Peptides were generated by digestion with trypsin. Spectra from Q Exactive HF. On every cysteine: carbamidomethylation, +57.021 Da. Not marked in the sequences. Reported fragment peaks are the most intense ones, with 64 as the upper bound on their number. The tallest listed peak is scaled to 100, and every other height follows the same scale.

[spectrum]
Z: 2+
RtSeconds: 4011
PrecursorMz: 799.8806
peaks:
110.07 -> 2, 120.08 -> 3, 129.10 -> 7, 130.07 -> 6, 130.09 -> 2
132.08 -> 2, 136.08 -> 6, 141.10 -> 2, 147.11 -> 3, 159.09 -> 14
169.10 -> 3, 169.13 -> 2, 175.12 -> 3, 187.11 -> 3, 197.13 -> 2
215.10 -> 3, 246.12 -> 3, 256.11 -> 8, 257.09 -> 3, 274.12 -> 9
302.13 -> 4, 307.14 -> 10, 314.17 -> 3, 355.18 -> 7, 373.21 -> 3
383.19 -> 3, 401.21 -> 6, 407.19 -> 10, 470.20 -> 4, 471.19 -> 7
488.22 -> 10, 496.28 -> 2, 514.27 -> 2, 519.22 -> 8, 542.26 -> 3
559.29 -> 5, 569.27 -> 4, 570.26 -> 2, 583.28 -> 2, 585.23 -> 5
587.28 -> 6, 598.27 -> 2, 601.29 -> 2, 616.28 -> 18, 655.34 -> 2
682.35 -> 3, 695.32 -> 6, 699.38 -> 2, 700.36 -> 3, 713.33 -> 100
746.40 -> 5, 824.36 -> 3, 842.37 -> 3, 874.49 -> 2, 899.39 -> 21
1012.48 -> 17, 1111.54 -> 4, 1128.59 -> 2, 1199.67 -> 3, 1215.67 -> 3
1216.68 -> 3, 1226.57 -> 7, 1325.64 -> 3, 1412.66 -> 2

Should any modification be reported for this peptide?
No modification to report.

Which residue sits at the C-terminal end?
K, that is, lysine.

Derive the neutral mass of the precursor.
Evaluating 2 × (m/z − 1.00728) gives 1597.747 Da.

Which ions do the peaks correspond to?
713.33 (y6), 899.39 (y8), 616.28 (y5), 1012.48 (y9), 159.09 (W immonium), 488.22 (b4), 307.14 (y2), 407.19 (int. PPPD), 274.12 (b2), 256.11 (b2-H2O), 519.22 (y4), 129.10 (y1-H2O), 355.18 (b3-H2O), 1226.57 (y11), 401.21 (int. SVDV), 695.32 (y6-H2O), 587.28 (b5), 559.29 (a5), 470.20 (b4-H2O), 1111.54 (y10), 302.13 (int. SVD), 569.27 (b5-H2O), 215.10 (int. VD), 147.11 (y1), 169.10 (int. SV-H2O), 246.12 (a2), 187.11 (int. SV), 1325.64 (y12), 824.36 (y7-H2O), 700.36 (b6), 842.37 (y7), 314.17 (int. VDV), 1412.66 (y13), 130.09 (y1-NH3), 598.27 (y5-H2O)

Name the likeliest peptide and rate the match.
WSVDVIGEPPPDCK, probability 99%

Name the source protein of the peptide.
non-specific serine/threonine protein kinase (A0A7M7T6N7), residues 3083 to 3096; it is shared, with other genes numbering 9.